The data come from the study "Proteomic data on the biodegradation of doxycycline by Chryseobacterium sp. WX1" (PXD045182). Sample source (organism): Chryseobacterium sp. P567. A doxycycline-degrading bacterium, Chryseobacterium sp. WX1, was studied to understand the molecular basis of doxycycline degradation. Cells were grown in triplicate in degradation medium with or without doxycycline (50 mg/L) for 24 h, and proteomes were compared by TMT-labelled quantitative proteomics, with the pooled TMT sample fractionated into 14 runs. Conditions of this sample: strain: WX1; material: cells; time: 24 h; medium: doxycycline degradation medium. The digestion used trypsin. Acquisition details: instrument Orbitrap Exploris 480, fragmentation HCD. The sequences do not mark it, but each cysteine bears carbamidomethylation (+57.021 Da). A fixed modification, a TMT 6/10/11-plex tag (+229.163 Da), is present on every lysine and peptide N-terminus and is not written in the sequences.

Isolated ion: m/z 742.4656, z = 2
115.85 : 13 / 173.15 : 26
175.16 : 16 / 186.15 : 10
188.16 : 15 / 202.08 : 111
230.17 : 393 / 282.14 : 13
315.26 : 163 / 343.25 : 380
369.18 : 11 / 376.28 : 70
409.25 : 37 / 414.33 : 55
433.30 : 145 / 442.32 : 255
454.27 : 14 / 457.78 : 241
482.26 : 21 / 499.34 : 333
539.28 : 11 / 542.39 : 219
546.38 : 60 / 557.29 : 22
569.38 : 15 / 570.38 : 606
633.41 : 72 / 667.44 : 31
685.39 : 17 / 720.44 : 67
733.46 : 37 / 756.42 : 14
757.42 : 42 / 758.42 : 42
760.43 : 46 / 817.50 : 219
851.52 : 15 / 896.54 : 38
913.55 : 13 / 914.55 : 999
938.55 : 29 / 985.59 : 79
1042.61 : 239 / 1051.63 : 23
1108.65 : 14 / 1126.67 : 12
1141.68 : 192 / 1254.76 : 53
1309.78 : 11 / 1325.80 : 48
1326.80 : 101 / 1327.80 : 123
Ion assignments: 376.28 (y(1)) | 433.30 (y(2)) | 546.38 (y(3)) | 633.41 (y(4)) | 720.44 (y(5)) | 817.50 (y(6)) | 409.25 (y(6)(2+)) | 914.55 (y(7)) | 457.78 (y(7)(2+)) | 985.59 (y(8)) | 1042.61 (y(9)) | 1141.68 (y(10)) | 343.25 (b(1)) | 442.32 (b(2)) | 499.34 (b(3)) | 570.38 (b(4)) | 667.44 (b(5)) | 851.52 (b(7)) | 938.55 (b(8)) | 1051.63 (b(9)) | 1108.65 (b(10)) | 896.54 (y(7)-H2O) | 315.26 (a(1)) | 414.33 (a(2)) | 542.39 (a(4)) | 733.46 (parent-H2O(2+)) | 282.14 (int(PPS)) | 369.18 (int(PPSS)) | 482.26 (int(PPSSL)) | 539.28 (int(PPSSLG)) | 230.17 (cleaved tag)
Call: LVGAPPSSLGK (confidence 0.99)
Modified residues: only the fixed ones
Elemental formula: C62[13C]8H120N14[15N]2O18
Theoretical neutral mass: 1482.9176 Da
Mass error: -0.6 ppm
Measured neutral mass: 1482.917 Da
Order not fixed by the main ion series: none